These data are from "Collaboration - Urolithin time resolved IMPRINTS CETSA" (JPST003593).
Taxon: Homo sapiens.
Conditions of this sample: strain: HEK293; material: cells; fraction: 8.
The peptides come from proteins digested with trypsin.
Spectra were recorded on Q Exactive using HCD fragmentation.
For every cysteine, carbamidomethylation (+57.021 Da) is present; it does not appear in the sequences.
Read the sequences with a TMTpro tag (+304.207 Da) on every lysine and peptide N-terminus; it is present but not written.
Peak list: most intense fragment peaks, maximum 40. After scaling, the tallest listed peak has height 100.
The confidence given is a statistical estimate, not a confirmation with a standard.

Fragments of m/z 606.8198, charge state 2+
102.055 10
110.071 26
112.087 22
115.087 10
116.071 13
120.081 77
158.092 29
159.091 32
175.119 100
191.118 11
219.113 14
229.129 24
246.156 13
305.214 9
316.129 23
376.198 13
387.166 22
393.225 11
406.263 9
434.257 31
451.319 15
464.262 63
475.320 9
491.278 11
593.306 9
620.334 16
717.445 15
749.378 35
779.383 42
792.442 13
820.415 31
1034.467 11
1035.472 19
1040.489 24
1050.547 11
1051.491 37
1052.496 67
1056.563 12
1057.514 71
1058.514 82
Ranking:
  EWEAFAR (99%)
Mods: only the fixed ones; Error: -0.8 ppm; Matched intensity: 59%; Backbone bonds with an ion: 6 of 6; From protein: Phosphoglycerate kinase 1 (PGK1, P00558); Organism: Homo sapiens; Measured neutral mass: 1211.625 Da; Specificity: one end was not made by the enzyme; Residues whose order the peaks leave open: none
Assignments:
102.055 10 imm(E)
110.071 26 ?
112.087 22 imm(R-NH3)
115.087 10 ?
116.071 13 ?
120.081 77 imm(F)
158.092 29 y1-NH3
159.091 32 imm(W)
175.119 100 y1
191.118 11 internal AF-CO
219.113 14 internal AF
229.129 24 y2-NH3
246.156 13 y2
305.214 9 whole tag
316.129 23 internal WE
376.198 13 y3-NH3
387.166 22 internal WEA
393.225 11 y3
406.263 9 a1
434.257 31 b1
451.319 15 ?
464.262 63 y4
475.320 9 ?
491.278 11 ?
593.306 9 y5
620.334 16 b2
717.445 15 ?
749.378 35 b3
779.383 42 y6
792.442 13 ?
820.415 31 b4
1034.467 11 ?
1035.472 19 ?
1040.489 24 ?
1050.547 11 ?
1051.491 37 ?
1052.496 67 ?
1056.563 12 ?
1057.514 71 ?
1058.514 82 ?